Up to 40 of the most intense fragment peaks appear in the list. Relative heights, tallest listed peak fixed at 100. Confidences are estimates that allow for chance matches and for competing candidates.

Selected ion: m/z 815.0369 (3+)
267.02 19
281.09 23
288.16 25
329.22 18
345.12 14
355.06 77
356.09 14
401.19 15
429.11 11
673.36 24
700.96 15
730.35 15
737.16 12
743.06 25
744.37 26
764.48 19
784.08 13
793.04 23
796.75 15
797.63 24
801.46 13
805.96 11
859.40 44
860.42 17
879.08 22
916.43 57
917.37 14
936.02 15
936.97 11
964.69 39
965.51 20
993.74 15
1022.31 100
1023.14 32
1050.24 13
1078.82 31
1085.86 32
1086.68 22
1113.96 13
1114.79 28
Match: SEAIDGNGE[Carbamidomethyl]IKGENIDADNDGPR, 0.35; or SEAIDGNGEIKGE[Carbamidomethyl]NIDADNDGPR, 0.10; or SEAIDGNGEIKGENIDAD[Carbamidomethyl]NDGPR, 0.05; or SEAIDGNGEIKGENIDADND[Carbamidomethyl]GPR, 0.05; or other, 0.45
Too few site-determining ions to place the modification firmly.
Precursor neutral mass: 2442.089 Da
Fragment matches (best match):
267.02 19 ?
281.09 23 ?
288.16 25 b3
329.22 18 y3
345.12 14 ?
355.06 77 ?
356.09 14 ?
401.19 15 b4
429.11 11 ?
673.36 24 y6
700.96 15 y13^2+
730.35 15 ?
737.16 12 ?
743.06 25 ?
744.37 26 y7 or b8
764.48 19 ?
784.08 13 b15-H2O^2+
793.04 23 b15^2+
796.75 15 ?
797.63 24 ?
801.46 13 ?
805.96 11 ?
859.40 44 y8
860.42 17 y8 isotope
879.08 22 y16^2+
916.43 57 ?
917.37 14 ?
936.02 15 y17^2+
936.97 11 ?
964.69 39 y18^2+
965.51 20 ?
993.74 15 ?
1022.31 100 y19^2+
1023.14 32 ?
1050.24 13 ?
1078.82 31 y20^2+
1085.86 32 ?
1086.68 22 ?
1113.96 13 y21^2+
1114.79 28 ?

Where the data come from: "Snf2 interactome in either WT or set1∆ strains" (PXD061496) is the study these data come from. The analysed material came from Saccharomyces cerevisiae. The study asks whether the histone H3K4 methyltransferase complex SET1C/COMPASS interacts with and methylates the SWI/SNF remodeler subunit Snf2 in vivo. GFP-tagged Snf2 was affinity-purified with GFP nanobodies from wild-type and set1 deletion yeast strains (three biological replicates each, plus untagged controls), and co-purifying proteins and modifications were identified by LC-MS/MS. Recorded for this sample: material: Snf2-GFP affinity purification; extract: GFP nanobody pull-down, in-gel trypsin digest. Digestion protease: trypsin. The data come from Orbitrap Fusion. Fragments were measured at unit resolution, so match them within 0.5 m/z.